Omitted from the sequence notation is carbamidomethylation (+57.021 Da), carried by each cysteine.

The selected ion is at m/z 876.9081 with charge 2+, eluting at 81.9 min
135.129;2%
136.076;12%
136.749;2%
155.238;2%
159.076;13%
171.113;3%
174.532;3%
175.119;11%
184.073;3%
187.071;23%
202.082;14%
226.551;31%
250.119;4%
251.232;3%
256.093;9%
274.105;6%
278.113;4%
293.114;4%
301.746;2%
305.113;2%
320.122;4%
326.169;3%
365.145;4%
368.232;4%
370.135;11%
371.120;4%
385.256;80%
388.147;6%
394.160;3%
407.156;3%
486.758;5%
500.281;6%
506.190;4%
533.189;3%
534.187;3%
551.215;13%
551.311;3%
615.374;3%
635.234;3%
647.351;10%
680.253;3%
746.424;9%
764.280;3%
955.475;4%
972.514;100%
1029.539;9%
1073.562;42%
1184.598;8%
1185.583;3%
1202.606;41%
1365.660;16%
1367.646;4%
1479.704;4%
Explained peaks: imm. Y = 136.08, a2 = 159.08, y1 = 175.12, internal-SN-18 = 184.07, b2 = 187.07, internal-SN = 202.08, internal-NY-28 = 250.12, b3-18 = 256.09, b3 = 274.11, internal-NY = 278.11, internal-YE = 293.11, internal-PEV = 326.17, internal-SNY = 365.15, y3-17 = 368.23, b4-18 = 370.14, b4-17 = 371.12, y3 = 385.26, b4 = 388.15, internal-YET = 394.16, internal-NYE = 407.16, y8^2 = 486.76, y4 = 500.28, b5-17 = 534.19, b5 = 551.22, y5 = 647.35, b6 = 680.25, y6 = 746.42, b7-17 = 764.28, y8 = 972.51, y9 = 1073.56, y10-18 = 1184.60, y10-17 = 1185.58, y10 = 1202.61, y11 = 1365.66, y12 = 1479.70
Ranked matches:
1. DASNYETPEVFDPLR	very strong
PTMs: none
Error: +0.8 ppm
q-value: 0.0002
Neutral mass: 1751.802 Da

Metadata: Organism: Fomitopsis pinicola. Proteins were proteolysed with trypsin. The experiment used Orbitrap Exploris 480 as its mass spectrometer.